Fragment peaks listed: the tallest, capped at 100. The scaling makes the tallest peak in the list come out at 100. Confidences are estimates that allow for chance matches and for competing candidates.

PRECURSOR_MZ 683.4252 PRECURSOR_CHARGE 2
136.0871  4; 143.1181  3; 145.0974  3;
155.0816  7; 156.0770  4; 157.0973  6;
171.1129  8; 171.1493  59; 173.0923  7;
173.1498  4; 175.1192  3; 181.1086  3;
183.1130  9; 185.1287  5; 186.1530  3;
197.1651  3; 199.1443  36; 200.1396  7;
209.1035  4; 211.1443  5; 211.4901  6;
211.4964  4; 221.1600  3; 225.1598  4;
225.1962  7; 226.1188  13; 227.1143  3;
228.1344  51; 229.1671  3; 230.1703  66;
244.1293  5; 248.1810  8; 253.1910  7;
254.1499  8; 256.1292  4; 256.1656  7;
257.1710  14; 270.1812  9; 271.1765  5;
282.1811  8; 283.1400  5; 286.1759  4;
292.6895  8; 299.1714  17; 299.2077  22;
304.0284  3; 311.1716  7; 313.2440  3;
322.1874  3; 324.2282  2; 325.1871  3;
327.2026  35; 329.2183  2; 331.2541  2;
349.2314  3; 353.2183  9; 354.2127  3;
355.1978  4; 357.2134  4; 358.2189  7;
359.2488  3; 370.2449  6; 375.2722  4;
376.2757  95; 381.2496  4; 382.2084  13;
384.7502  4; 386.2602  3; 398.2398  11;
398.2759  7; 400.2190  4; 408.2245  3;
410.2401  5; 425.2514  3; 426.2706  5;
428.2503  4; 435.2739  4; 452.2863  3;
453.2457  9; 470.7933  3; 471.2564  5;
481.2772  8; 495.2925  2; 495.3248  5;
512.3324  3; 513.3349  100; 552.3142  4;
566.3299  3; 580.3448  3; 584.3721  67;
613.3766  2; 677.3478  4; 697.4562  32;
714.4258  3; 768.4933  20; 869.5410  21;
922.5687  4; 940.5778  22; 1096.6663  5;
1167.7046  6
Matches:
1. VVAGVATALAHK[TMT6plex], probability 0.99
Modifications: a TMT 6/10/11-plex tag on K12; Chemical formula: C59[13C]4H109N16[15N]O16; Theoretical neutral mass: 1364.8343 Da; Explained intensity: 72%; Cleavages seen: 10 of 11; Precursor neutral mass: 1364.836 Da; Order taken from the database: none
What each peak is: 143.1181 is VA-CO internal, 145.0974 is AT-CO internal, 155.0816 is AT-H2O internal, 157.0973 is GV internal, 171.1129 is VA internal, 171.1493 is a2, 173.0923 is AT internal, 181.1086 is AH-CO internal, 185.1287 is AL internal, 199.1443 is b2, 209.1035 is AH internal, 226.1188 is ATA-H2O internal, 228.1344 is VAG internal, 230.1703 is whole tag, 244.1293 is ATA internal, 256.1656 is ALA internal, 270.1812 is b3, 286.1759 is TAL internal, 299.1714 is AGVA internal, 299.2077 is a4, 322.1874 is LAH internal, 327.2026 is b4, 357.2134 is ATAL internal, 359.2488 is y1-NH3, 376.2757 is y1, 398.2759 is a5, 426.2706 is b5, 435.2739 is y6^2+, 470.7933 is y7^2+, 495.3248 is y2-H2O, 513.3349 is y2, 580.3448 is b7-H2O, 584.3721 is y3, 697.4562 is y4, 768.4933 is y5, 869.5410 is y6, 922.5687 is y7-H2O, 940.5778 is y7, 1096.6663 is y9, 1167.7046 is y10

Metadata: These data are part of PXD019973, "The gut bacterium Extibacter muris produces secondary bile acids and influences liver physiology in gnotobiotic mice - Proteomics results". Sample from Mus musculus. Conditions of this sample: material: liver. The peptides come from proteins digested with trypsin. The mass spectrometer used for acquisition was Q Exactive HF.